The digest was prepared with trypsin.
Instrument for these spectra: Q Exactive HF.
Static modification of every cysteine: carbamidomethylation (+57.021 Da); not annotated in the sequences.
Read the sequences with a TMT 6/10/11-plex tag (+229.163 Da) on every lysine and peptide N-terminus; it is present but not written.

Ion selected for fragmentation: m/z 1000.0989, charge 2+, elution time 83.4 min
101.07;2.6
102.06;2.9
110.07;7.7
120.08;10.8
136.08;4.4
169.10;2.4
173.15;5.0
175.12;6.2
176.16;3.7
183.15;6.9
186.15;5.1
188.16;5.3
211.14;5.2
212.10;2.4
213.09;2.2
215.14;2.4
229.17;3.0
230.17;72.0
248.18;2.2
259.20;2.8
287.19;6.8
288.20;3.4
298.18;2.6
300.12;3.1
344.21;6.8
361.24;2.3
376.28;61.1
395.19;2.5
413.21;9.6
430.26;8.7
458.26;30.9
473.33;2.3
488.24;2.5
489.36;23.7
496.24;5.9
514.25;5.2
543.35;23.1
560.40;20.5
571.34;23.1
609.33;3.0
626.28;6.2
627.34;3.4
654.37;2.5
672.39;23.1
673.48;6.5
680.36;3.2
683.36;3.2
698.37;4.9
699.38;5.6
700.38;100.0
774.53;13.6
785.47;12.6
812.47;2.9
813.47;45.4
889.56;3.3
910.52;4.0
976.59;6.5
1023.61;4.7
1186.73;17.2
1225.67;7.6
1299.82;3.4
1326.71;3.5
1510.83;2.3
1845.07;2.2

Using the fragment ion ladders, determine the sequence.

For precursor m/z 1000.0989 and charge 2+: neutral mass 1998.183 Da.

The y series goes from the C-terminus, and its starting value is water plus a proton (19.018):
y1 376.28: +357.26 = K(+229.16)
y2 489.36: +113.08 = L/I
y3 560.40: +71.04 = A
y4 673.48: +113.08 = L/I
y5 774.53: +101.05 = T
y6 889.56: +115.03 = D
y7 976.59: +87.03 = S
y9 1186.73: +210.14 = a gap that may be L/I + P (this step gives no order)
y10 1299.82: +113.09 = L/I
Last y -> MH+ (whole peptide): 699.37 = a stretch that the mass alone does not identify

Stepping through the b ions from the N-terminus, beginning from a proton (1.007):
b1 287.19: +286.18 = G with the terminal +229.16
b2 344.21: +57.02 = G
b3 458.26: +114.05 = N
b4 571.34: +113.08 = L/I
b5 700.38: +129.04 = E
b6 813.47: +113.09 = L/I
b7 910.52: +97.05 = P
b8 1023.61: +113.09 = L/I
b10 1225.67: +202.06 = a gap that may be A + M, or D + S (this step gives no order)
b11 1326.71: +101.04 = T
b13 1510.83: +184.12 = a gap that may be A + L/I (this step gives no order)
From the last b ion up to MH+ less water: 470.35 = a gap that may be K(+229.16) + L/I (this step gives no order)

Match = GGNLELPLSDTLAIK, mass (calc.) = 1998.177 Da. Caveat: nothing in these steps tells L from I.

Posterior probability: 99%
Marked peaks: 102.06: E immonium; 183.15: int(LP-CO); 211.14: int(LP); 215.14: int(TL); 230.17: intact tag; 259.20: a1; 287.19: b1; 298.18: int(PLS); 344.21: b2; 376.28: y1; 413.21: int(PLSD); 430.26: a3; 458.26: b3; 489.36: y2; 514.25: int(PLSDT); 543.35: a4; 560.40: y3; 571.34: b4; 627.34: int(PLSDTL); 672.39: a5; 673.48: y4; 683.36: b5-NH3; 700.38: b5; 774.53: y5; 785.47: a6; 813.47: b6; 889.56: y6; 910.52: b7; 976.59: y7; 1023.61: b8; 1186.73: y9; 1225.67: b10; 1299.82: y10; 1326.71: b11; 1510.83: b13